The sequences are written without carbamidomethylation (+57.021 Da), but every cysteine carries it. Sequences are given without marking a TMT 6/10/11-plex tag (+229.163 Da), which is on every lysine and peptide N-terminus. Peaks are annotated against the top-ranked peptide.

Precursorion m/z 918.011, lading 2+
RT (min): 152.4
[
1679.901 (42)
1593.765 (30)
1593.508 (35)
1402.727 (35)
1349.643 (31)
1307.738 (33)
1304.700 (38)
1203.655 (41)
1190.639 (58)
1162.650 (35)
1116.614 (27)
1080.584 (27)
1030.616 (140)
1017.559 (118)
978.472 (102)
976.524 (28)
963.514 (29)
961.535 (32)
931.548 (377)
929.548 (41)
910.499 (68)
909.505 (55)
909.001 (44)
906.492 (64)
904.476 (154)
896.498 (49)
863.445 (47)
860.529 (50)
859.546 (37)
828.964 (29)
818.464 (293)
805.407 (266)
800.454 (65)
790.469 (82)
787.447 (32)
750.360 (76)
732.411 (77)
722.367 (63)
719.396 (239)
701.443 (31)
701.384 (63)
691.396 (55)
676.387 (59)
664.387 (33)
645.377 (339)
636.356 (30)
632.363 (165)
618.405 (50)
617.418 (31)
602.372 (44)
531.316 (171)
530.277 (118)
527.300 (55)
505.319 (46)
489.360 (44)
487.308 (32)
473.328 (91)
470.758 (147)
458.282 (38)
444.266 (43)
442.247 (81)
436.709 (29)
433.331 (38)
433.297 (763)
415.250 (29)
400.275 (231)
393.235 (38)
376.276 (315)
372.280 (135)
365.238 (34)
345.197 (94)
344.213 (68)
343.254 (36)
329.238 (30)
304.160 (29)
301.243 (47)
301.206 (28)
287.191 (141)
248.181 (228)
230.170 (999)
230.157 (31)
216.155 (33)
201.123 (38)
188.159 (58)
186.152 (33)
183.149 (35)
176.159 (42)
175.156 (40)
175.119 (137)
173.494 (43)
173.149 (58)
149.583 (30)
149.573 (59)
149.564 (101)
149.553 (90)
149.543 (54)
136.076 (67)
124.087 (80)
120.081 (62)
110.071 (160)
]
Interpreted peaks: 376.276 [y1], 433.297 [y2], 645.377 [y4], 805.407 [y5], 904.476 [y6], 1017.559 [y7], 1203.655 [y9], 1304.700 [y10], 287.191 [b1], 400.275 [b2], 531.316 [b3], 632.363 [b4], 719.396 [b5], 818.464 [b6], 931.548 [b7], 1030.616 [b8], 1190.639 [b9], 1402.727 [b11], 701.384 [b5-H2O], 800.454 [b6-H2O], 372.280 [a2], 691.396 [a5], 790.469 [a6], 1162.650 [a9], 909.001 [prec-H2O^2+], 909.505 [prec-NH3^2+], 230.170 [tag ion]
Top hit: GLMTSVLVCPDGK
Estimated confidence: 0.99
Other candidates: -
Modifications: only the fixed ones | Bond coverage: 11 of 12 | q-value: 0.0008 | Neutral mass: 1834.007 Da | Termini: one end was not made by the enzyme

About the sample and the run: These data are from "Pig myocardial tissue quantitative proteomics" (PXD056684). The origin of the sample is Sus scrofa domesticus. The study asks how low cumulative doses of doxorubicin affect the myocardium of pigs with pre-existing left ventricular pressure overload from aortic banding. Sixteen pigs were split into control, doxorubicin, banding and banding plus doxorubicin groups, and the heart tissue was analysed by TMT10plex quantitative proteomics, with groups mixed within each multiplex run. Sample details: strain: Large White; material: myocardial tissue. Protease used: trypsin. MS instrument: Orbitrap Fusion | fragmentation: HCD.